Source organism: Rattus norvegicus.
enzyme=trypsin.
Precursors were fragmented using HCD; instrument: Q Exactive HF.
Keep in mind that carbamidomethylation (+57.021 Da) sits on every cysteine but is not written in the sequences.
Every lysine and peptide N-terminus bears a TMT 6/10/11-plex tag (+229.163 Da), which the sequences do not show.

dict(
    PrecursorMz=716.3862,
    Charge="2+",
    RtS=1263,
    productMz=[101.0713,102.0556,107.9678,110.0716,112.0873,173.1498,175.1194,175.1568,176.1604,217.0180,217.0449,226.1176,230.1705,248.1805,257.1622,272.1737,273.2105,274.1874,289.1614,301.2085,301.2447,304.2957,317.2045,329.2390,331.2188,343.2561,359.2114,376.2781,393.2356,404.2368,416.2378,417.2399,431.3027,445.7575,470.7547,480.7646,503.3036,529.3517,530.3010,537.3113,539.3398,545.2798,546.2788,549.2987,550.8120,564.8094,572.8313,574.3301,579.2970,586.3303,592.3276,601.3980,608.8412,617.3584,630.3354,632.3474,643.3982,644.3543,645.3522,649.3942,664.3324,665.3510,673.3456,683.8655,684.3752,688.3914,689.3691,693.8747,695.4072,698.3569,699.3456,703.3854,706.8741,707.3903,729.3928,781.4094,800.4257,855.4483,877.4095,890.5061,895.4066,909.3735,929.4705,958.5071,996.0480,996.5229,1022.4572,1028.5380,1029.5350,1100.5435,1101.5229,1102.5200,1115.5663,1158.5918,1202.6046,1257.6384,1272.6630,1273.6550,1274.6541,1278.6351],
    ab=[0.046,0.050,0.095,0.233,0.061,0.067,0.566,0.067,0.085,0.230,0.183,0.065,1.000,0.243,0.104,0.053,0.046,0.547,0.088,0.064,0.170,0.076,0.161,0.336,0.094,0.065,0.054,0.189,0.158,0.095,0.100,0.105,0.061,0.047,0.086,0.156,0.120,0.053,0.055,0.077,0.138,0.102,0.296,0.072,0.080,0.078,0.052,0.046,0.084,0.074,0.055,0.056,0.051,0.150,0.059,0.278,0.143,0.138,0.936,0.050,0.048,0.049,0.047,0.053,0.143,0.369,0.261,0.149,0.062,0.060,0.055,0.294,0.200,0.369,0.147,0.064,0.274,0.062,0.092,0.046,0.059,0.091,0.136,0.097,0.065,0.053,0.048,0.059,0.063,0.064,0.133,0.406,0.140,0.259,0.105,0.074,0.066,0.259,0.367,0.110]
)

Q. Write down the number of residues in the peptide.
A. 12 residues in total.

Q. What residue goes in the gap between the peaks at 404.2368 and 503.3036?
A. The distance between the peaks is 99.0668, which fits the residue mass of valine (V), 99.0684.

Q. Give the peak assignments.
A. 175.1194 = y1+ +R; 274.1874 = y2+ +V; 729.3928 = y7+; 929.4705 = y9+ +EA; 1028.5380 = y10+ +V; 1115.5663 = y11+ +S; 317.2045 = b1+ +S; 404.2368 = b2+ +S; 503.3036 = b3+ +V; 632.3474 = b4+ +E; 703.3854 = b5+ +A; 800.4257 = b6+ +P; 958.5071 = b8+ +SA; 1029.5350 = b9+ +A; 1158.5918 = b10+ +E; 1257.6384 = b11+ +V; 257.1622 = y2-NH3+; 707.3903 = p-H2O++; 102.0556 = immonium E; 112.0873 = immonium R-NH3; 230.1705 = whole tag

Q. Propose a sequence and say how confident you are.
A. SSVEAPSAAEVR
Confidence: 0.99
Alternative assignments: none in contention

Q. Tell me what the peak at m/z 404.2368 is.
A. It is b2+ at m/z 404.2368: the first 2 residues (SS), charge 1+.